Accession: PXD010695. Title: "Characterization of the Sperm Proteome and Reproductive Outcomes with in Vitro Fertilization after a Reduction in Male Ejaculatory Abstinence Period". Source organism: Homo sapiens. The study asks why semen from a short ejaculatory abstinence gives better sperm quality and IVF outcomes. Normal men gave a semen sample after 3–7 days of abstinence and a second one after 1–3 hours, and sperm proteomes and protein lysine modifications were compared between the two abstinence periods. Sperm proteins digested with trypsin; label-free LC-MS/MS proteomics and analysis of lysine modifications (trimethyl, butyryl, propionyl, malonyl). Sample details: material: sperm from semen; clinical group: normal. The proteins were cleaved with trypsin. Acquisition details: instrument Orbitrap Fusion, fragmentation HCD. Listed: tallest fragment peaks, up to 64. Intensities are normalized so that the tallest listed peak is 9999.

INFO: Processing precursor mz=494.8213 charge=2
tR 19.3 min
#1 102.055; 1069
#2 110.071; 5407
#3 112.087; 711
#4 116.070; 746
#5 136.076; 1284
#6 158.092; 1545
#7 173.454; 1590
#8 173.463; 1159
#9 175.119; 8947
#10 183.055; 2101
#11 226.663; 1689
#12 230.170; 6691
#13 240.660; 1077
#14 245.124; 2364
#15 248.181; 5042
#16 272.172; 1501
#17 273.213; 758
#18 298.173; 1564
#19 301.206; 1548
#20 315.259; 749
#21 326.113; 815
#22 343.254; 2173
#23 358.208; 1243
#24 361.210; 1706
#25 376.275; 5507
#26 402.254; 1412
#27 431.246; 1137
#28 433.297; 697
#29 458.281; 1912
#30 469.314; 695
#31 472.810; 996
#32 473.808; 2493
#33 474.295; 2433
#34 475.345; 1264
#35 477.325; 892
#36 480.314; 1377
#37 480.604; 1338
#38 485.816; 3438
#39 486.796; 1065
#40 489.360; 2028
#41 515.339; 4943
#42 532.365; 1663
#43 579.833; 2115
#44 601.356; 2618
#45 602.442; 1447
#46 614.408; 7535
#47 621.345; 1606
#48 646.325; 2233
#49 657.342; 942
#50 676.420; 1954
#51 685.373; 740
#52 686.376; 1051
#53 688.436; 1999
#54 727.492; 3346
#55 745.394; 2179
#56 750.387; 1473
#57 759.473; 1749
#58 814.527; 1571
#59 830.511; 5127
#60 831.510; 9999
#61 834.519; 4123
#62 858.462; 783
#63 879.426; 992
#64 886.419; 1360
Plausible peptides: {"(tmt)-ATIVLSR": 0.99}
Chemical formula: C41[13C]4H82N11[15N]O12 | Precursor error: +0.1 ppm | Intensity explained: 33% | Bond coverage: 6 of 6 | Protein's organism: Homo sapiens | Neutral mass: 987.628 Da | Residues whose order the peaks leave open: none
Explained peaks: 112.09 [Imm-R-NH3], 158.09 [y1-NH3], 175.12 [y1], 230.17 [intact tag], 245.12 [y2-NH3], 273.21 [a1], 301.21 [b1], 358.21 [y3-NH3], 402.25 [b2], 485.82 [precursor-H2O 2+], 515.34 [b3], 614.41 [b4], 688.44 [y6], 727.49 [b5], 814.53 [b6]